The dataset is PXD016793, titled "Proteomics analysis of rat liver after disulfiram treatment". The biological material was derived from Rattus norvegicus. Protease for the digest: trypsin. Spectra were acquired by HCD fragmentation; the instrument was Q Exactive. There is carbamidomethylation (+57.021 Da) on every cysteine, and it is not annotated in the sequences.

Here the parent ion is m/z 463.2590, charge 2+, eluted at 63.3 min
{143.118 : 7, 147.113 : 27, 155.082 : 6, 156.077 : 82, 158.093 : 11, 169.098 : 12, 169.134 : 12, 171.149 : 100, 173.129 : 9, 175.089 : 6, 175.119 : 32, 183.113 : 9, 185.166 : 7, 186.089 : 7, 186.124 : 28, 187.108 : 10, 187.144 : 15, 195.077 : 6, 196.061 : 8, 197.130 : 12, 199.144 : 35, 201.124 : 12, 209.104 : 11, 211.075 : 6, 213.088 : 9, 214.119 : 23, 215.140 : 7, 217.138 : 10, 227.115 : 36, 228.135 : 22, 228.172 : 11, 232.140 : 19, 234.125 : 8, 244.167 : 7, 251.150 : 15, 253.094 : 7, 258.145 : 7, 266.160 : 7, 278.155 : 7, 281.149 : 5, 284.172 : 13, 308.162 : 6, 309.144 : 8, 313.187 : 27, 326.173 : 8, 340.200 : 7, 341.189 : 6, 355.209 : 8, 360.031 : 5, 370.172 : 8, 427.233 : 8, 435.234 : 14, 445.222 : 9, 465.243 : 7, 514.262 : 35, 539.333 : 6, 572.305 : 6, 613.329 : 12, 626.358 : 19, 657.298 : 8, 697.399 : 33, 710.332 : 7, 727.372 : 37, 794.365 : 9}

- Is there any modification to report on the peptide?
  No, there is none to report.

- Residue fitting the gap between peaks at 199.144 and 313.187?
  A residue mass of 114.043, that of asparagine (N), matches the observed gap of 114.043.

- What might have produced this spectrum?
  VVNVSSLAH, probability 99%

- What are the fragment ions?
  y1	156.077
y2	227.115
y3	340.200
y4	427.233
y4++	214.119
y5	514.262
y6	613.329
y7	727.372
b2	199.144
b3	313.187
y2-H2O	209.104
a2	171.149
int VS-H2O	169.098
int SL-CO	173.129
int SL-H2O	183.113
int VS	187.108
int SL	201.124

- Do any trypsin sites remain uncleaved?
  Count: 0.

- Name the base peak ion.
  Peak at m/z 171.149, assigned a2: the first 2 residues (VV), charge 1+, minus CO.